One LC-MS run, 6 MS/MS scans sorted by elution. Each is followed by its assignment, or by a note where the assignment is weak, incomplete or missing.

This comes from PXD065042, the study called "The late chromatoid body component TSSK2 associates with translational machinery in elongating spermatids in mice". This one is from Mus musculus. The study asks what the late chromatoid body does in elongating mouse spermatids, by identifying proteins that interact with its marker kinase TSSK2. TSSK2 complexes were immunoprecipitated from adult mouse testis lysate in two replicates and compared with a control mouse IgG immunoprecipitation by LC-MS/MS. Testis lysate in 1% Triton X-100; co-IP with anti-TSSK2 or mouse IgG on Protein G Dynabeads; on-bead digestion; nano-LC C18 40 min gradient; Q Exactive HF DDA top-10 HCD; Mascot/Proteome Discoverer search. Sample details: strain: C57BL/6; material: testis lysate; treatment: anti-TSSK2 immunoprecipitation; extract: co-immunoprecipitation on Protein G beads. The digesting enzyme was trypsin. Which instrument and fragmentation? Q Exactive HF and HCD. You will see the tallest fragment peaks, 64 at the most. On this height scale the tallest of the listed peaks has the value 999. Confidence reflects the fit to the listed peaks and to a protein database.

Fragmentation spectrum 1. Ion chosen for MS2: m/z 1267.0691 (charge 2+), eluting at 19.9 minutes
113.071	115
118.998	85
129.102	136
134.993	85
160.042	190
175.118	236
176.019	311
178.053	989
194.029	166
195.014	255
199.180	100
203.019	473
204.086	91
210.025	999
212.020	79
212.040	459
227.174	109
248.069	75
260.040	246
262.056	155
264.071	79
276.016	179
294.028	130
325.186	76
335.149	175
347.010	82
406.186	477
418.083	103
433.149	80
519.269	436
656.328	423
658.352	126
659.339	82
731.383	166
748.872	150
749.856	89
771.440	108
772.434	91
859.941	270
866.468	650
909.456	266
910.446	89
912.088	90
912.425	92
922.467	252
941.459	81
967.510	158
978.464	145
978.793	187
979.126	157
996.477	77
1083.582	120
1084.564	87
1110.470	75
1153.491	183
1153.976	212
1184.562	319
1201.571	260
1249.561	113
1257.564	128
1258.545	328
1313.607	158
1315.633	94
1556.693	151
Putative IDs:
  IISC(cam)ANSTENEEGC(cam)TPLHLAC(cam)R at M+1 (95%)
Molecular formula: C101H166N32O38S3; Calculated mass: 2531.1203 Da; Cleavages seen: 11 of 21; Taxon: Mus musculus
Explained peaks: y1+ (175.118), a2+ (199.180), b2+ (227.174), y2+ (335.149), y3+ (406.186), internal SC(cam)AN (433.149), y4+ (519.269), y5+ (656.328), y7+ (866.468), y8+ (967.510), y20++ (1153.491), y10+ (1184.562), precursor-H2O++ (1257.564), y11+ (1313.607), y13+ (1556.693)

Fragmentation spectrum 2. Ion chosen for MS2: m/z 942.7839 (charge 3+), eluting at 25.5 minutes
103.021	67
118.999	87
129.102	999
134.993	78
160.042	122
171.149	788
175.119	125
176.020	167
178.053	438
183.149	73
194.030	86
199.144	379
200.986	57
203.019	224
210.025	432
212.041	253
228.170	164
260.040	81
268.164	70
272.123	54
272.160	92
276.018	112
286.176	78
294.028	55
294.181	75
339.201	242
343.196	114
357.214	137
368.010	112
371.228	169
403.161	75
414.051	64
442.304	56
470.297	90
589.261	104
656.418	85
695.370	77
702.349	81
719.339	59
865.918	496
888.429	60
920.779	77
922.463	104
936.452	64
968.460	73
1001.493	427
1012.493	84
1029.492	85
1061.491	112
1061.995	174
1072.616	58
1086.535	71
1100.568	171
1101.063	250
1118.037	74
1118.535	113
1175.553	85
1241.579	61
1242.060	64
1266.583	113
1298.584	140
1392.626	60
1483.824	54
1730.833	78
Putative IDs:
  VKDMDLWEQQEEERITTM(ox)QLER at M+3 (90%)
Molecular formula: C118H191N33O43S2; Calculated mass: 2822.3215 Da; Cleavages seen: 7 of 21; Taxon: Mus musculus
Explained peaks: y1+ (175.119), b2+ (228.170), b3+ (343.196), b5+ (589.261), b6+ (702.349), b7+ (888.429), y15-CH4SO++ (936.452), y15++ (968.460), y16-CH4SO++ (1029.492), y16++ (1061.491), y16++ isotope (1061.995), y17++ (1118.037), y17++ isotope (1118.535), y18++ (1175.553), y20-CH4SO++ (1266.583), y20++ (1298.584)

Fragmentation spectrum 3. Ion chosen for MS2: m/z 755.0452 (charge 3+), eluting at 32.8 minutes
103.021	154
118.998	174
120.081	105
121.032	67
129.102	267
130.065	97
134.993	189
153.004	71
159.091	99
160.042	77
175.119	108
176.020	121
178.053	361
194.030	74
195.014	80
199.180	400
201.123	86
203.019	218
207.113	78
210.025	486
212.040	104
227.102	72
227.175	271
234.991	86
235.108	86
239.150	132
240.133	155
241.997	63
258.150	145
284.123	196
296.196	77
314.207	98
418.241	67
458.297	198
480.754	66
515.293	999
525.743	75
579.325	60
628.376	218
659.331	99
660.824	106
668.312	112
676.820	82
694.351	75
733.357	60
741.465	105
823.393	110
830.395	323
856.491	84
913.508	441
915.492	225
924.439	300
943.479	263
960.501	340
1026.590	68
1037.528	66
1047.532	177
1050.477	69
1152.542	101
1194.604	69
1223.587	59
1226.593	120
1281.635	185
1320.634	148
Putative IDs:
  C(pyrocam)RLFVGNLPADITEDEFKR (70%)
Explained peaks: imm(F) (120.081), y1+ (175.119), y4+ (579.325), b5+ (659.331), y11++ (660.824), y5+ (694.351), y6+ (823.393), b7+ (830.395), y7+ (924.439), b8+ (943.479), y8+ (1037.528), y9+ (1152.542), y10+ (1223.587), b11+ (1226.593), y11+ (1320.634)

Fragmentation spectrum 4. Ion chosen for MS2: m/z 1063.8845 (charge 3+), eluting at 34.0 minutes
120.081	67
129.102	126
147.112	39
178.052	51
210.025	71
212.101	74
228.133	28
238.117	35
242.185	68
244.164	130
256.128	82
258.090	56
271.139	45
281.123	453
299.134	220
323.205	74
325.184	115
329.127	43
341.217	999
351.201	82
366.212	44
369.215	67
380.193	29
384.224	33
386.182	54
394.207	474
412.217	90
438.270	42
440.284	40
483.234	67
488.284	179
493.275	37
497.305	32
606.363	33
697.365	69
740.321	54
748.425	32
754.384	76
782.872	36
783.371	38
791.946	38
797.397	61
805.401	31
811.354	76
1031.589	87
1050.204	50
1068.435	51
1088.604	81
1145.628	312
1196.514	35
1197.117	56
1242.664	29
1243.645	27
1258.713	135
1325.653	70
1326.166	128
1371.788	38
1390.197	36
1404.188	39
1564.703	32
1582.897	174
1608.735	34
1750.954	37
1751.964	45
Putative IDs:
  (carb)-GPTIKPC(cam)PPC(cam)KC(cam)PAPNLLGGPSVFIFPPK (85%)
Molecular formula: C146H229N37O37S3; Calculated mass: 3188.6337 Da; Cleavages seen: 16 of 28
Explained peaks: imm(F) (120.081), y1-H2O+ (129.102), y1+ (147.112), internal PN (212.101), internal NL (228.133), internal IK (242.185), y2+ (244.164), internal PC(cam) (258.090), a3+ (271.139), b3-H2O+ (281.123), b3+ (299.134), y3-H2O+ (323.205), internal PNL (325.184), internal C(cam)PA (329.127), y3+ (341.217), y6-NH3++ (366.212), internal PAPN (380.193), a4+ (384.224), internal KPC(cam) (386.182), b4-H2O+ (394.207), b4+ (412.217), internal PNLL (438.270), internal PTIK (440.284), internal KPC(cam)P (483.234), y4+ (488.284), internal PAPNL (493.275), internal PTIKPC(cam) (697.365), internal PC(cam)PPC(cam)K (740.321), y6+ (748.425), y15++ (791.946), b7+ (797.397), y9+ (1031.589), y10+ (1088.604), y11+ (1145.628), y22++ (1197.117), y12+ (1258.713), y24++ (1325.653), y13+ (1371.788), y15+ (1582.897), y17+ (1750.954), y17+ isotope (1751.964)

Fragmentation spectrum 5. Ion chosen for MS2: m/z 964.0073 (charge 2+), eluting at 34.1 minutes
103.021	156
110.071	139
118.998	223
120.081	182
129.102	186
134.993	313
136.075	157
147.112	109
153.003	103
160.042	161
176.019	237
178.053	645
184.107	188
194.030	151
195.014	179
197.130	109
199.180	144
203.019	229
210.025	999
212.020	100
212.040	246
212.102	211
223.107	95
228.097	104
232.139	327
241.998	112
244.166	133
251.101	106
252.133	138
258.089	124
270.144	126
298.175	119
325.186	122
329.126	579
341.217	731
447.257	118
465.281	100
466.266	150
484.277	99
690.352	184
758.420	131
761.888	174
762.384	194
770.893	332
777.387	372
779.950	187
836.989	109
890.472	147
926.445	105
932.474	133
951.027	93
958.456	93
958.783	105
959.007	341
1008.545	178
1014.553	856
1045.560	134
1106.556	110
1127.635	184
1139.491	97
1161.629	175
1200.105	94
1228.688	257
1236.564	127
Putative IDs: none found

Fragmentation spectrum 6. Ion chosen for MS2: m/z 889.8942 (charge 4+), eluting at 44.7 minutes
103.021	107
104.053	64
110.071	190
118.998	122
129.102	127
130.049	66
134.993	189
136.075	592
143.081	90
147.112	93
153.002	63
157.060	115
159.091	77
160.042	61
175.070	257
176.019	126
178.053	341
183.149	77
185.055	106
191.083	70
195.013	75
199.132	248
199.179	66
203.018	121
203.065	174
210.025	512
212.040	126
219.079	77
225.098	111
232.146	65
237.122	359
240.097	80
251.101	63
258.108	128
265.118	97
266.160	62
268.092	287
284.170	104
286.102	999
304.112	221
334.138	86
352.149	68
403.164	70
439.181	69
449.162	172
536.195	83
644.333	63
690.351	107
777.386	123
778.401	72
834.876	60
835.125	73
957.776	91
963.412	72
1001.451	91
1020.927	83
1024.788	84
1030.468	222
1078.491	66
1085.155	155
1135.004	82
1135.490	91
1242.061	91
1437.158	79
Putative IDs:
  DSTYSMSSTLTLTKDEYERHN(deam)SYTC(cam)EATHK (40%)
  DSTYSMSSTLTLTKDEYERHNSYTC(cam)EATHK at M+1 (10%)
Explained peaks (top candidate): imm(M) (104.053), imm(H) (110.071), y1-H2O+ (129.102), imm(Y) (136.075), y1+ (147.112), a2+ (175.070), b2-H2O+ (185.055), b2+ (203.065), y2-H2O+ (266.160), y2+ (284.170), b3-H2O+ (286.102), b3+ (304.112), internal STY-H2O (334.138), internal STY (352.149), internal STYS (439.181), b4-H2O+ (449.162), b5-H2O+ (536.195), y15++ (963.412), y16++ (1020.927), y27+++ (1085.155), y18++ (1135.490)